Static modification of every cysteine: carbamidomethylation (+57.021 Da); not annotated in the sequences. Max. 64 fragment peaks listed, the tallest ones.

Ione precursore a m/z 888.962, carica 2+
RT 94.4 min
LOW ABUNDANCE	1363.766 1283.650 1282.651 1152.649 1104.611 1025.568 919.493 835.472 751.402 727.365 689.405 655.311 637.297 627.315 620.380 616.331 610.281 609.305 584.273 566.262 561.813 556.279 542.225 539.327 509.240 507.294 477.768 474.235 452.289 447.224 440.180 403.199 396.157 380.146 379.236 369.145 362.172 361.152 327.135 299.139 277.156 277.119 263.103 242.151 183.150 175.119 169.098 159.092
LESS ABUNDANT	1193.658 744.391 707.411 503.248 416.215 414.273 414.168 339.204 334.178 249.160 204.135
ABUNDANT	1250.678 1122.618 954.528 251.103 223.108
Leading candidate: SYYLGAPAPIQLSPDGK [secure, 99%]
Modified residues: none; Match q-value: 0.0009; Source protein: Putative cuticle protein (BmorCPH30, C0H6I7); Taxon: Bombyx mori; Termini: one end was not made by the enzyme
Assignments:
m/z 204.135: y2
m/z 416.215: y4
m/z 503.248: y5
m/z 616.331: y6
m/z 744.391: y7
m/z 954.528: y9
m/z 477.768: y9^2+
m/z 1025.568: y10
m/z 1122.618: y11
m/z 561.813: y11^2+
m/z 1193.658: y12
m/z 1250.678: y13
m/z 1363.766: y14
m/z 251.103: b2
m/z 414.168: b3
m/z 584.273: b5
m/z 655.311: b6
m/z 727.365: y7-NH3
m/z 1104.611: y11-H2O
m/z 396.157: b3-H2O
m/z 509.240: b4-H2O
m/z 566.262: b5-H2O
m/z 637.297: b6-H2O
m/z 223.108: a2
m/z 556.279: a5
m/z 627.315: a6
m/z 169.098: internal-AP
m/z 242.151: internal-IQ
m/z 249.160: internal-YL-CO
m/z 277.156: internal-YL
m/z 299.139: internal-YY-CO
m/z 327.135: internal-YY
m/z 334.178: internal-YLG
m/z 339.204: internal-PIQ
m/z 379.236: internal-PAPI
m/z 452.289: internal-PIQL
m/z 507.294: internal-PAPIQ
m/z 620.380: internal-PAPIQL

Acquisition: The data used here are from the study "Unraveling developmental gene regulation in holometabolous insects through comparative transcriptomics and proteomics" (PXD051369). Sampled organism(s): Bombyx mori. Sample details: material: whole animal; time: pupa, day 3 post-pupation; stage: pupa. Digestion: trypsin. Fragmentation by HCD; spectra measured on Orbitrap Exploris 480.